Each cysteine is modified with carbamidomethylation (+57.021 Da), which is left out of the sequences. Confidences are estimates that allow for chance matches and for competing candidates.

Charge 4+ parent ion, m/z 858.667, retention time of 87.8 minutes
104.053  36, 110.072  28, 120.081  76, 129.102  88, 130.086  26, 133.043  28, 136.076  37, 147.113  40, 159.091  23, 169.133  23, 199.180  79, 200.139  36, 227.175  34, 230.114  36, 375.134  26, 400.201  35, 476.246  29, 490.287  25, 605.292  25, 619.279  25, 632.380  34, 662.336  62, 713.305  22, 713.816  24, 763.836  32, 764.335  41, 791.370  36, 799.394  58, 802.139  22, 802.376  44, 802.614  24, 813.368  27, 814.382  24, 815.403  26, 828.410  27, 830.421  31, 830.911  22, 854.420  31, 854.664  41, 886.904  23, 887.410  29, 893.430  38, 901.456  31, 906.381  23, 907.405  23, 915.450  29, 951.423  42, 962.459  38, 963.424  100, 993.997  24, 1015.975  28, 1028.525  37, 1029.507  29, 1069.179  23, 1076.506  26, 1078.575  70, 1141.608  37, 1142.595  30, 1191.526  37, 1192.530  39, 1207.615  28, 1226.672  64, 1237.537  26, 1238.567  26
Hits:
1) LLDENKDSLINFKEFVTGMSGMYHGDLTEK - 0.99
Modified residues: none; Elemental formula: C151H235N37O50S2; Backbone bonds with an ion: 16 of 29; Protein: TBC1 domain family member 9B (TBC1D9B, Q66K14); Protein positions: 890-919; Measured neutral mass: 3430.639 Da; Residues whose order the peaks leave open: D3-D7, N11-K13, G18-M19, S20-M22, G25-D26, L27-E29
Assigned peaks:
104.053  36 imm(M), 110.072  28 imm(H), 120.081  76 imm(F), 129.102  88 y1-H2O, 130.086  26 y1-NH3, 133.043  28 ?, 136.076  37 imm(Y), 147.113  40 y1, 159.091  23 ?, 169.133  23 ?, 199.180  79 a2, 200.139  36 ?, 227.175  34 b2, 230.114  36 ?, 375.134  26 ?, 400.201  35 y7²⁺, 476.246  29 ?, 490.287  25 y4, 605.292  25 ?, 619.279  25 y11²⁺, 632.380  34 ?, 662.336  62 y6, 713.305  22 y13²⁺, 713.816  24 ?, 763.836  32 y14²⁺, 764.335  41 y14²⁺ 13C, 791.370  36 ?, 799.394  58 y7, 802.139  22 ?, 802.376  44 ?, 802.614  24 ?, 813.368  27 y15²⁺, 814.382  24 ?, 815.403  26 ?, 828.410  27 b7, 830.421  31 ?, 830.911  22 ?, 854.420  31 ?, 854.664  41 ?, 886.904  23 y16²⁺, 887.410  29 y16²⁺ 13C, 893.430  38 ?, 901.456  31 ?, 906.381  23 ?, 907.405  23 ?, 915.450  29 b8, 951.423  42 y17²⁺, 962.459  38 y8, 963.424  100 ?, 993.997  24 ?, 1015.975  28 ?, 1028.525  37 b9, 1029.507  29 ?, 1069.179  23 ?, 1076.506  26 ?, 1078.575  70 ?, 1141.608  37 b10, 1142.595  30 ?, 1191.526  37 ?, 1192.530  39 ?, 1207.615  28 ?, 1226.672  64 ?, 1237.537  26 ?, 1238.567  26 ?

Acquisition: Sample species: Homo sapiens. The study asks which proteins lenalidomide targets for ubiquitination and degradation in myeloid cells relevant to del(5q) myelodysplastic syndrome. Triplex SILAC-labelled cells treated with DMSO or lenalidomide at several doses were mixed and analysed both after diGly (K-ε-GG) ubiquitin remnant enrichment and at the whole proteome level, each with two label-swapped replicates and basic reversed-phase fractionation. The digestion used trypsin. Fragmented by HCD.